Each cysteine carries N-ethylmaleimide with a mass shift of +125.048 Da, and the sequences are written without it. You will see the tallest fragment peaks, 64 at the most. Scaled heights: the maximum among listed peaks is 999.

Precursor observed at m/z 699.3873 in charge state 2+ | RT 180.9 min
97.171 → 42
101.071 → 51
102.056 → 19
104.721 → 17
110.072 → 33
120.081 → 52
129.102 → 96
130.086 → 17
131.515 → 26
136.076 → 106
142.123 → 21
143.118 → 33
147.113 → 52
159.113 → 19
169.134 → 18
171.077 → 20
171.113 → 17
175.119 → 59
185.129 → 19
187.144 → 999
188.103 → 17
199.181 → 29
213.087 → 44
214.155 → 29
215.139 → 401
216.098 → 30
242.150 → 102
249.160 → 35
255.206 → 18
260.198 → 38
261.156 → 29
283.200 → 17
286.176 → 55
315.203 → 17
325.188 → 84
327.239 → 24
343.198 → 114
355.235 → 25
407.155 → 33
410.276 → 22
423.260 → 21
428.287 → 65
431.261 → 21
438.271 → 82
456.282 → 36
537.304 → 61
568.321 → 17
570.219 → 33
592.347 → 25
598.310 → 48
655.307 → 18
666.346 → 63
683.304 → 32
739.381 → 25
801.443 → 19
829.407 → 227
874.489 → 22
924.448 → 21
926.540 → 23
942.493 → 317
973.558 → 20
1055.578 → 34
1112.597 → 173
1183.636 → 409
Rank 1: TIAGIIYENYLK, 99%
Calculated mass: 1396.7602 Da
Precursor mass error: -0.1 ppm
Backbone bonds with an ion: 10 of 11
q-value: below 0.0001
Protein match: Protein strawberry notch (sno, A8JUV0)
Residues: 520-531
Species: Drosophila melanogaster
Neutral mass: 1396.760 Da
Order not shown by the fragments: T1-I2
Annotated peaks: a2 at 187.144, y10 at 1183.636, b2 at 215.139, y7 at 942.493, y6 at 829.407, y9 at 1112.597, b4 at 343.198, immonium Y at 136.076, internal-IAG at 242.150, y1-H2O at 129.102, b4-H2O at 325.188, b5-H2O at 438.271, a5 at 428.287, y5 at 666.346, y4 at 537.304, b3 at 286.176, y1 at 147.113, y2 at 260.198, b5 at 456.282, y8 at 1055.578, internal-YEN at 407.155, internal-YENY at 570.219, internal-GI-CO at 143.118, internal-IAGI at 355.235, y3 at 423.260, internal-IA at 185.129, immonium E at 102.056, a4 at 315.203, internal-GI at 171.113, y1-NH3 at 130.086

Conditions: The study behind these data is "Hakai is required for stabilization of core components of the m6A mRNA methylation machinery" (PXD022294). The sample material stems from Drosophila melanogaster. Proteolysis: trypsin. The instrument was Q Exactive Plus, and the fragmentation method was HCD.